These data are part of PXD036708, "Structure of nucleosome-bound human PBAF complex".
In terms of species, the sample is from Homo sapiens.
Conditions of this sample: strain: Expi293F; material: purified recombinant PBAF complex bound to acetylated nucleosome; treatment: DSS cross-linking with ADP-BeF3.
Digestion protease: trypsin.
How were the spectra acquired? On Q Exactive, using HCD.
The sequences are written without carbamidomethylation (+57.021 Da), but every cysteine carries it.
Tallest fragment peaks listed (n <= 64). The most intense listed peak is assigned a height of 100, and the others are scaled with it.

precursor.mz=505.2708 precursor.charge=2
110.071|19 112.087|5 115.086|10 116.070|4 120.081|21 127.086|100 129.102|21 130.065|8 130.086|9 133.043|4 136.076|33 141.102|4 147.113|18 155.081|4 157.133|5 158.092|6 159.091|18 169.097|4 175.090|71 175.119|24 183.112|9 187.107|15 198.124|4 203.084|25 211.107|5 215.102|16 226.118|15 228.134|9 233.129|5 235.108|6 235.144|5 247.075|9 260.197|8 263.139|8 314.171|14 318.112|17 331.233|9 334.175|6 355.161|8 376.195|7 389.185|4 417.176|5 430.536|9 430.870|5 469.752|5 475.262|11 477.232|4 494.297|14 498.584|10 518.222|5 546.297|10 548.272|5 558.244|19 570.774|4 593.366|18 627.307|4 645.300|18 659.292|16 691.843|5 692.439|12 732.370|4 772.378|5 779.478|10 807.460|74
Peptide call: AMDVVYALK - firm, 99%
PTMs: none
Molecular formula: C46H76N10O13S
Bonds covered: 8 of 8
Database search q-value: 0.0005
Organism: Homo sapiens
Measured neutral mass: 1008.527 Da
Order not shown by the fragments: none
Identified fragments: 147.113 y1, 260.197 y2, 331.233 y3, 494.297 y4, 593.366 y5, 692.439 y6, 807.460 y7, 469.752 y8 2+, 203.084 b2, 318.112 b3, 417.176 b4, 129.102 y1-H2O, 130.086 y1-NH3, 175.090 a2, 389.185 a4, 314.171 internal DVV, 334.175 internal VYA, 477.232 internal DVVY, 136.076 imm(Y)